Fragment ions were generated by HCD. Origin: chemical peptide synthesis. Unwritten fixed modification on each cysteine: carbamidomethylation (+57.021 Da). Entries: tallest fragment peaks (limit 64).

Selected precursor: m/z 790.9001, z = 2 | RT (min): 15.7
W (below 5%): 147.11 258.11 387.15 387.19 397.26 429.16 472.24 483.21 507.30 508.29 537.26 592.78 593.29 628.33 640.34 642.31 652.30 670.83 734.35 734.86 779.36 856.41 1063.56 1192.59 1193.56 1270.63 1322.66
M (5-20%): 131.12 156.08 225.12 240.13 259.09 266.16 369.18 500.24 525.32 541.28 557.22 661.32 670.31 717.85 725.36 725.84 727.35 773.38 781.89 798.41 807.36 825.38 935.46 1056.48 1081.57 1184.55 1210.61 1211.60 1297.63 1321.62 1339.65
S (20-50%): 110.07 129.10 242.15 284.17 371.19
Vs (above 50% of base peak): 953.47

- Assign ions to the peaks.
  147.11 -> y1 +K, 284.17 -> y2 +H, 397.26 -> y3 +I, 525.32 -> y4 +Q, 640.34 -> y5 +D, 856.41 -> y7 +SE, 953.47 -> y8 +P, 1081.57 -> y9 +K, 541.28 -> y9^2, 1210.61 -> y10 +E, 1339.65 -> y11 +E, 734.35 -> y12^2 +Q, 242.15 -> b2 +LQ, 371.19 -> b3 +E, 500.24 -> b4 +E, 628.33 -> b5 +K, 1056.48 -> b9, 1184.55 -> b10 +Q, 592.78 -> b10^2, 1297.63 -> b11 +I, 717.85 -> b12^2 +H, 129.10 -> y1-18, 266.16 -> y2-18, 507.30 -> y4-18, 508.29 -> y4-17, 935.46 -> y8-18, 1063.56 -> y9-18, 1192.59 -> y10-18, 661.32 -> y11-18^2, 725.36 -> y12-18^2, 725.84 -> y12-17^2, 225.12 -> b2-17, 483.21 -> b4-17, 472.24 -> a4, 781.89 -> parent-18^2, 258.11 -> int(QE), 259.09 -> int(EE), 369.18 -> int(EEK-18), 387.15 -> int(QEE), 387.19 -> int(EEK), 429.16 -> int(PSED), 557.22 -> int(PSEDQ), 110.07 -> imm. H

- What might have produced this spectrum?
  {"LQEEKPSEDQIHK": 0.99}

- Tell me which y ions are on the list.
  y1, y2, y3, y4, y5, y7, y8, y9, y10, y11 and y12.

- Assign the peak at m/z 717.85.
  m/z 717.85, ion b12^2, the first 12 residues (LQEEKPSEDQIH), charge 2+.

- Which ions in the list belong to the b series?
  b2, b3, b4, b5, b9, b10, b11 and b12.